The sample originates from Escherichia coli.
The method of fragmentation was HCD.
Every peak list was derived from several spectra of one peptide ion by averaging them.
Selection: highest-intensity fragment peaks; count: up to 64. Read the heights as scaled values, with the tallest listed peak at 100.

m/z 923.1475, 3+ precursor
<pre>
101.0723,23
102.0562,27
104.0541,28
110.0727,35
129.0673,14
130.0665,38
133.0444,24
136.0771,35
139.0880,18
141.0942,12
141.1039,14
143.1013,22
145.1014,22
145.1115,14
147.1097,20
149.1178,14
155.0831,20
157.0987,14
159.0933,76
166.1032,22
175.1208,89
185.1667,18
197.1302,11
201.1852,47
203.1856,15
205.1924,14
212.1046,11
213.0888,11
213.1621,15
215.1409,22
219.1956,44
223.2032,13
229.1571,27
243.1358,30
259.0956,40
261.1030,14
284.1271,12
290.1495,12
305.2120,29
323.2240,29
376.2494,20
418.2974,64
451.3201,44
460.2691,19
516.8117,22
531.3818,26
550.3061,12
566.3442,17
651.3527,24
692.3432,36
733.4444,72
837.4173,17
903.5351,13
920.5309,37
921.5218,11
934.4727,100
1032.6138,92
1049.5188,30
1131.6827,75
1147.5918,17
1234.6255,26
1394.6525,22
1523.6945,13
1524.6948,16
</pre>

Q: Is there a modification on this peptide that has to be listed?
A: Reportable modification: yes; an iTRAQ 8-plex tag on the N-terminus and carbamidomethylation on C10.

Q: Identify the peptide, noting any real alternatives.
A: (itraq8)-ILSDWLVIEC(cam)SVNPGETFLDR
Conf.: 99%

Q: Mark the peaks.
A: {"y1": 175.12, "y2": 290.15, "y4": 550.31, "y5": 651.35, "y7": 837.42, "y8": 934.47, "y10": 1147.59, "y11": 1234.63, "y12": 1394.65, "y13": 1523.69, "b1": 418.30, "b2": 531.38, "b4": 733.44, "b6": 1032.61, "b7": 1131.68, "int PG": 155.08, "int LV-CO": 185.17, "int NP": 212.10, "int LV": 213.16, "int IE-CO": 215.14, "int IE": 243.14, "int PGE": 284.13, "imm E": 102.06, "imm C(cam)": 133.04, "imm W": 159.09, "tag ion": 305.21, "y13 iso1": 1524.69}

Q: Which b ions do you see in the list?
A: b1, b2, b4, b6 and b7.

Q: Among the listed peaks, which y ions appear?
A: y1, y2, y4, y5, y7, y8, y10, y11, y12 and y13.

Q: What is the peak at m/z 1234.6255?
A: It is y11 at m/z 1234.6255: the last 11 residues (SVNPGETFLDR), charge 1+.